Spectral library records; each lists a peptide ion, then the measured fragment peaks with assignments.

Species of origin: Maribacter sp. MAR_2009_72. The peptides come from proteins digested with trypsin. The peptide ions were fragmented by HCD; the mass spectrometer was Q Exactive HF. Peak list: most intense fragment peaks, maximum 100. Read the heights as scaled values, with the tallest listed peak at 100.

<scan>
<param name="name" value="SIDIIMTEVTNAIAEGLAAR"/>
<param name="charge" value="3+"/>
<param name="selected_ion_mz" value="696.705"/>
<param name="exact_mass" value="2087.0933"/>
<mz>157.133 158.093 173.092 173.129 175.119 183.113 185.129 186.087 201.087 201.123 213.372 215.084 216.098 217.136 227.175 229.117 231.097 233.095 245.132 246.156 258.108 287.135 299.172 300.168 312.155 316.150 317.193 330.165 342.203 343.201 344.128 346.179 355.198 362.138 371.192 384.213 386.203 401.240 411.224 413.204 429.235 430.232 430.280 461.207 470.271 473.242 475.224 487.299 497.234 514.324 515.248 524.309 542.326 544.247 556.278 560.275 562.253 574.292 598.327 599.279 616.344 655.348 657.332 669.365 670.354 673.363 685.320 687.378 729.346 747.331 754.389 756.398 772.364 774.403 790.369 800.462 842.410 843.402 860.418 867.426 871.502 885.436 903.445 973.502 984.510 985.541 1002.524 1069.567 1070.549 1085.552 1086.588 1088.546 1089.532 1168.632 1185.657 1187.648 1288.646 1314.697 1415.745 1546.791</mz>
<intensity>4 3 2 52 9 2 3 2 3 32 2 2 4 3 2 9 6 2 2 7 2 5 2 3 2 48 11 4 8 2 4 2 2 4 1 2 3 12 6 1 24 3 4 3 2 2 2 41 2 3 3 4 8 2 2 2 2 3 2 1 35 2 2 2 2 3 3 100 1 5 2 2 2 2 2 40 2 2 4 2 15 5 3 2 2 15 2 3 2 2 21 7 3 2 7 1 8 3 5 2</intensity>
<ion>"internal AI-CO" "y1-NH3" "internal AE-CO" "a2" "y1" "b2-H2O" "internal AI" "internal NA" "internal AE" "b2" "" "internal MT-H2O" "internal TN" "internal IM-CO" "internal II" "internal ID" "internal TE" "internal MT" "internal IM" "y2" "internal AEG" "internal TNA" "internal NAI" "y3-NH3" "internal TEV-H2O" "b3" "y3" "internal TEV" "internal IDI" "" "internal MTE-H2O" "internal IMT" "" "internal MTE" "internal IAEG" "" "internal VTNA" "a4" "b4-H2O" "" "b4" "" "y4" "internal MTEV" "y5-NH3" "internal DIIM" "internal IMTE" "y5" "" "" "" "b5-H2O" "" "" "" "" "" "" "y6-H2O" "" "y6" "b6-H2O" "" "y7-H2O" "y7-NH3" "b6" "" "y7" "" "" "" "b7-H2O" "" "b7" "" "y8" "" "" "" "" "y9" "b8-H2O" "b8" "" "b9-H2O" "y10" "b9" "y11-NH3" "" "b10-H2O" "y11" "" "" "y12-NH3" "y12" "" "b12" "y13" "y14" "y15"</ion>
</scan>
Assignment confidence: secure, 99%

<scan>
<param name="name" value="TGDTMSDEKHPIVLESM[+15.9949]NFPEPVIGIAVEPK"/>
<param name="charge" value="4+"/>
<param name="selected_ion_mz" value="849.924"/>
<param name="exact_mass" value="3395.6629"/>
<mz>234.124 235.108 244.166 258.109 262.086 274.104 293.114 299.140 310.212 349.118 355.197 371.191 375.152 398.170 430.193 472.279 511.817 527.213 543.320 551.358 600.336 624.863 646.637 646.965 650.430 656.400 656.792 667.348 680.655 685.351 695.993 706.311 713.421 716.991 762.872 777.460 779.470 780.461 788.437 798.440 806.444 826.505 827.364 827.520 827.892 828.379 861.905 870.907 876.526 900.516 906.490 911.957 925.583 935.424 944.428 955.475 963.519 964.008 969.447 970.437 990.550 992.943 1001.449 1005.563 1012.009 1013.602 1019.029 1022.625 1027.553 1043.478 1060.979 1061.485 1066.477 1074.985 1076.527 1077.069 1084.400 1084.661 1085.387 1101.524 1102.510 1118.605 1151.665 1153.574 1155.678 1158.069 1182.654 1188.032 1199.670 1233.648 1248.721 1268.774 1269.761 1312.595 1313.643 1397.793 1398.823 1411.652 1433.741 1524.738</mz>
<intensity>5 10 13 6 4 6 13 4 9 6 7 5 6 7 16 4 17 6 10 4 4 9 4 6 4 6 4 6 4 12 4 6 25 8 7 4 10 4 25 4 5 23 12 6 12 6 21 12 5 56 5 39 6 8 14 30 8 5 9 5 5 5 36 10 12 13 6 67 14 6 5 7 4 13 10 15 10 15 5 10 6 6 9 4 26 7 6 4 7 6 100 7 8 6 5 4 4 7 7 5</intensity>
<ion>"" "" "y2" "" "internal M[+15.9949]N" "b3" "" "" "internal PIV" "internal SM[+15.9949]N" "y3-H2O" "" "b4" "" "" "y4" "y10++" "" "y5" "internal PVIGIA" "" "y12++" "" "" "" "y6" "b12++" "" "" "" "" "" "y7" "b19+++" "b14++" "" "" "" "" "" "" "y8" "" "" "" "" "b16-H2O++" "b16++" "" "" "" "" "" "b17-H2O++" "b17++" "" "" "" "" "" "" "b18-NH3++" "b18++" "" "" "" "" "y10" "" "" "" "" "b19-NH3++" "b19++" "" "" "" "" "" "" "" "" "y11" "" "" "" "" "b21++" "" "" "y12" "" "" "b12" "" "" "" "b13" "" "b14"</ion>
</scan>
Assignment confidence: secure, 99%

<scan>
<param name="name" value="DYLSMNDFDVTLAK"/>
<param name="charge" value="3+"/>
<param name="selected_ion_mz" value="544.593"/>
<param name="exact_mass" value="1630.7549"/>
<mz>120.081 129.102 130.086 136.076 142.123 143.082 143.118 147.113 157.134 159.092 169.134 171.112 173.128 175.119 183.113 183.150 185.129 185.165 187.108 187.144 188.072 191.085 197.129 199.180 200.140 201.123 204.135 205.098 211.144 215.103 215.139 218.150 219.080 228.135 229.119 230.078 233.093 233.164 235.109 242.150 243.134 246.091 251.103 260.197 261.089 263.103 279.098 280.166 284.197 290.147 296.197 298.140 298.176 304.100 314.149 316.151 331.234 333.192 346.176 361.117 392.182 404.232 411.226 419.190 429.233 431.124 432.282 448.150 461.202 479.213 506.299 506.629 531.352 532.275 534.210 561.239 581.350 587.345 605.253 627.359 645.368 646.377 673.314 674.392 696.377 702.385 709.339 710.409 718.353 728.394 775.355 793.450 843.497 888.443 908.470 962.454 1005.495 1022.524 1075.560 1209.574</mz>
<intensity>100 26 12 27 4 13 14 19 5 5 3 9 9 14 4 8 3 4 5 16 3 12 5 4 6 16 6 3 5 4 16 20 7 3 4 7 4 4 7 3 4 3 82 3 4 3 32 4 3 4 4 7 4 6 3 8 11 4 3 4 7 3 6 6 4 3 24 7 10 7 3 4 17 6 8 3 4 3 27 3 5 47 3 3 4 4 4 10 4 4 24 11 3 7 8 5 3 9 3 5</intensity>
<ion>"imm(F)" "y1-H2O" "y1-NH3" "imm(Y)" "" "" "" "y1" "internal LA-CO" "" "" "" "" "" "" "" "internal LA" "" "internal DV-CO" "internal TL-CO" "" "internal SM-CO" "internal TL-H2O" "" "y2-H2O" "y2-NH3" "" "" "" "internal DV" "internal TL" "y2" "internal SM" "" "" "internal ND" "" "" "internal DF-CO" "" "" "internal MN" "a2" "" "b2-H2O" "internal DF" "b2" "" "" "" "" "internal DVT-H2O" "" "" "" "internal DVT" "y3" "" "" "internal MND" "b3" "" "" "" "internal DVTL" "" "y4" "internal SMND" "b4-H2O" "b4" "" "" "y5" "" "" "" "" "" "" "" "" "y6" "" "" "" "" "" "" "" "" "" "y7" "" "" "y8" "" "y9-NH3" "y9" "" ""</ion>
</scan>
Assignment confidence: secure, 99%